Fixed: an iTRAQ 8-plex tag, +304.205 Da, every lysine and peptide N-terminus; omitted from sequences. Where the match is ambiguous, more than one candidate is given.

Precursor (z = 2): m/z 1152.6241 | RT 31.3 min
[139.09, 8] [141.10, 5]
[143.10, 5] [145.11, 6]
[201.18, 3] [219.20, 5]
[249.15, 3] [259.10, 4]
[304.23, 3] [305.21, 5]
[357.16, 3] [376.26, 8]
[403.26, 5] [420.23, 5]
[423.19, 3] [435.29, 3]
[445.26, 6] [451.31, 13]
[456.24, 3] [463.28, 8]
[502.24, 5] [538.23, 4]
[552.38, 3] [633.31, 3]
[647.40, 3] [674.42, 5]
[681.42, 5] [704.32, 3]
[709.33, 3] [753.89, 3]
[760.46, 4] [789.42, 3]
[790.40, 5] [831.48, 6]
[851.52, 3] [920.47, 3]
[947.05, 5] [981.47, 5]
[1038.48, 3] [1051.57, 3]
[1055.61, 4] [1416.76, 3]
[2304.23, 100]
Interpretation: ASPLSAGYDLSSAVETK
Confidence in the match: 99%
PTMs: only the fixed ones; Formula: C87[13C]14H166N24[15N]2O34; Theoretical neutral mass: 2303.2470 Da; Precursor mass error: -5.8 ppm; Share of listed intensity explained: 21%; Neutral mass: 2303.234 Da; Order taken from the database: P3-S5, D9-S12, A13-V14
Assignments: y1 (451.31), b1 (376.26), b2 (463.28), b6 (831.48), y3 (681.42), b5 (760.46), a2 (435.29), b8 (1051.57), y2 (552.38), y5 (851.52), y10 (1416.76)

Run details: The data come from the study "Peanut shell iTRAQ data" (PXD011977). The analysed material came from Arachis hypogaea. Experimental condition: run type: fraction series; material: shell; extract: high-pH reversed-phase peptide fraction; itraq channels: mixed treatment conditions. Protease used: trypsin. The instrument was TripleTOF 5600.